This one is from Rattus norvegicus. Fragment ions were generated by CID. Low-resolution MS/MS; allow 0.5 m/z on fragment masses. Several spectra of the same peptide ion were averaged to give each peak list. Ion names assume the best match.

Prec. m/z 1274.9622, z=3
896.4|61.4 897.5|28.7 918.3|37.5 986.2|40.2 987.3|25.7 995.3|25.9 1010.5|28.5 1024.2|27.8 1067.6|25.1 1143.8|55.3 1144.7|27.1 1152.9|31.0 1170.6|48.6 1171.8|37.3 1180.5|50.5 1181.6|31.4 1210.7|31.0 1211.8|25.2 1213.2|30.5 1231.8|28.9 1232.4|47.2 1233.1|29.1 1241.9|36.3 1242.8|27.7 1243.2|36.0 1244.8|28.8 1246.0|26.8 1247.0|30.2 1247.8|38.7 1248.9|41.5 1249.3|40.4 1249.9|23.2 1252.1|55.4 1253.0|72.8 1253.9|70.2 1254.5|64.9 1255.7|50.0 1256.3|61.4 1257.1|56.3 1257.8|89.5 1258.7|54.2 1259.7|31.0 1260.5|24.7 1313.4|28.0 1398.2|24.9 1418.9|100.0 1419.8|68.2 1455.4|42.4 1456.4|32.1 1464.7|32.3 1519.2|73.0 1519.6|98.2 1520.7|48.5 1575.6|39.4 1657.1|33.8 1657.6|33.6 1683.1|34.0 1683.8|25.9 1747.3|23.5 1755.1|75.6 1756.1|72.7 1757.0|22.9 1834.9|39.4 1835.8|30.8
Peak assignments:
ion	m/z
y(7)	896.4
y(8) +N	1010.5
y(10) +GL	1180.5
y(13) +PIE	1519.6
y(16) +VSE	1834.9
y(18)^2 +PD	1024.2
y(25)^2	1418.9
y(27)^2 +SL	1519.2
y(28)^2 +I	1575.6
y(29)^2 +Y	1657.1
y(31)^2 +PV	1755.1
y(32)^3 +K	1213.2
b(18)^2	995.3
b(21)^2 +VSE	1152.9
b(23)^2 +PI	1257.8
b(24)-H2O^2	1313.4
b(26)-H2O^2	1398.2
b(32)-H2O^2	1747.3
y(19)^2 or b(10)-NH3	1067.6
b(27)^2 or b(13)-NH3	1464.7
y(7) 13C	897.5
y(10) 13C	1181.6
y(13) 13C	1520.7
y(16) 13C	1835.8
Call: EGKPVYISLPHFLHASPDVSEPIEGLNPNEDEHR
How sure: 0.90
Calculated monoisotopic mass: 3821.8649 Da; Backbone bonds with an ion: 13 of 33; From protein: Platelet glycoprotein 4 (Cd36, Q07969); Position in protein: 335-368; Protein's organism: Rattus norvegicus; Order not fixed by the main ion series: E1-G2, P4-V5, S8-L9, P10-S16, P17-D18, V19-E21, P22-I23, G25-L26, P28-R34